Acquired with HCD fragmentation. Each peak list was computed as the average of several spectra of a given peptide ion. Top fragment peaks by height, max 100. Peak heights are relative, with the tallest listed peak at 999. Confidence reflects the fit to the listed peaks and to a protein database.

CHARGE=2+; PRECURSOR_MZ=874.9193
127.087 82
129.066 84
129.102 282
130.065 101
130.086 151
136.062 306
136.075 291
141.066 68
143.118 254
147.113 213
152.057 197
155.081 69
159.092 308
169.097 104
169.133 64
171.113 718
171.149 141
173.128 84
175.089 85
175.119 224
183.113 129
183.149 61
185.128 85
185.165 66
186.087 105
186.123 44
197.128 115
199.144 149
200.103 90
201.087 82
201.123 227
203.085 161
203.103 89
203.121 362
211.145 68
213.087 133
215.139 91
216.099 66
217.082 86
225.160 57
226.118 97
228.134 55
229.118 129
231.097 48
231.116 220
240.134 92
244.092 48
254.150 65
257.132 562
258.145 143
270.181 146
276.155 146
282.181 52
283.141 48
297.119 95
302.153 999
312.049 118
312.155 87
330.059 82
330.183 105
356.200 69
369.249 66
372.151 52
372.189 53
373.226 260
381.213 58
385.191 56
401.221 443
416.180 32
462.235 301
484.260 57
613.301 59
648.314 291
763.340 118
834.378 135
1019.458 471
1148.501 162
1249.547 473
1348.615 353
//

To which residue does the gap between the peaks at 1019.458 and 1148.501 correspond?
The gap is 129.043, which matches glutamate (E), residue mass 129.043.

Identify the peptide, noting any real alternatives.
VAMVVTEGQADWWEK (prob. 99%)

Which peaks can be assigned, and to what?
y1 147.11 | y2 276.16 | y3 462.24 | y4 648.31 | y5 763.34 | y6 834.38 | y8 1019.46 | y9 1148.50 | y10 1249.55 | y11 1348.62 | b2 171.11 | b3 302.15 | b4 401.22 | y1-H2O 129.10 | y1-NH3 130.09 | y2-H2O 258.15 | a2 143.12 | a4 373.23 | internal VV-CO 171.15 | internal VT-CO 173.13 | internal AM-CO 175.09 | internal VT-H2O 183.11 | internal GQ 186.09 | internal VV 199.14 | internal QA 200.10 | internal VT 201.12 | internal AM 203.09 | internal TE-CO 203.10 | internal MV-CO 203.12 | internal TE-H2O 213.09 | internal TE 231.10 | internal MV 231.12 | internal MVV 330.18 | internal GQAD 372.15 | internal TEGQ 416.18 | imm(W) 159.09

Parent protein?
Lipopolysaccharide glucosyltransferase WaaO (waaO, P27128), residues 153 to 167.

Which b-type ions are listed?
b2, b3 and b4.